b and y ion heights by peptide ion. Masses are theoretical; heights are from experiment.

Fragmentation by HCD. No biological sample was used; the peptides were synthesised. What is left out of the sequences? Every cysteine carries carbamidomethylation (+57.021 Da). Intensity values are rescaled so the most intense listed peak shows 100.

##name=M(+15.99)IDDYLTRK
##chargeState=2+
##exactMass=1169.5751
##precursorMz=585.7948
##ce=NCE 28
mass	relative abundance [%]	label
910.463	100	y7
680.409	50	y5
795.436	48	y6
261.127	44	b2
517.346	43	y4
404.262	38	y3
376.154	26	b3
491.181	25	b4
512.277	25	y8^2+
147.113	18	y1
1023.547	18	y8
303.214	17	y2
398.222	7	y6^2+
340.708	4	y5^2+
//

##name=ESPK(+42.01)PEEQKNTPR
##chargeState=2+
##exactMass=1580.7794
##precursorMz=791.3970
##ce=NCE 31
mass	relative abundance [%]	label
1098.554	100	y9
683.360	53	y11^2+
549.781	19	y9^2+
634.833	7	y10^2+
743.416	6	y6
872.458	6	y7
272.172	5	y2
487.262	5	y4
1001.501	5	y8
373.219	4	y3
484.240	4	b4
615.357	4	y5
726.876	4	y12^2+
1268.659	3	y10
1365.712	2	y11
//

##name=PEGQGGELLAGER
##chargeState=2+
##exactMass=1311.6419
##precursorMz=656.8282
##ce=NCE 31
mass	relative abundance [%]	label
1086.554	100	y11
901.474	82	y9
227.103	64	b2
432.220	39	y4
658.388	29	y6
1215.596	29	y12
284.124	28	b3
545.304	28	y5
412.183	24	b4
844.452	24	y8
361.183	22	y3
175.119	19	y1
1029.532	14	y10
787.431	10	y7
655.268	7	b7
768.352	6	b8
881.436	4	b9
469.204	3	b5
608.302	3	y12^2+
304.162	2	y2
543.781	2	y11^2+
952.473	2	b10
1138.537	2	b12
515.270	1	y10^2+
//

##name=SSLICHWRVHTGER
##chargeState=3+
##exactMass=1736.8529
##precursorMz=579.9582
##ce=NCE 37
mass	relative abundance [%]	label
669.318	100	y10^2+
725.860	69	y11^2+
589.302	34	y9^2+
175.119	33	y1
782.402	26	y12^2+
520.773	24	y8^2+
698.358	15	y6
175.071	13	b2
462.231	11	y4
599.290	11	y5
288.155	8	b3
427.733	7	y7^2+
825.918	7	y13^2+
361.183	5	y3
300.148	2	y5^2+
304.162	2	y2
//

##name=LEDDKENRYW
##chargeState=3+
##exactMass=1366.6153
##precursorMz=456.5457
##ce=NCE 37
mass	relative abundance [%]	label
767.347	100	y5
638.305	76	y4
448.225	23	y6^2+
205.097	20	y1
505.738	19	y7^2+
895.442	19	y6
563.252	18	y8^2+
524.262	14	y3
368.160	12	y2
1010.469	9	y7
243.134	8	b2
627.773	6	y9^2+
358.161	2	b3
1125.496	2	y8
//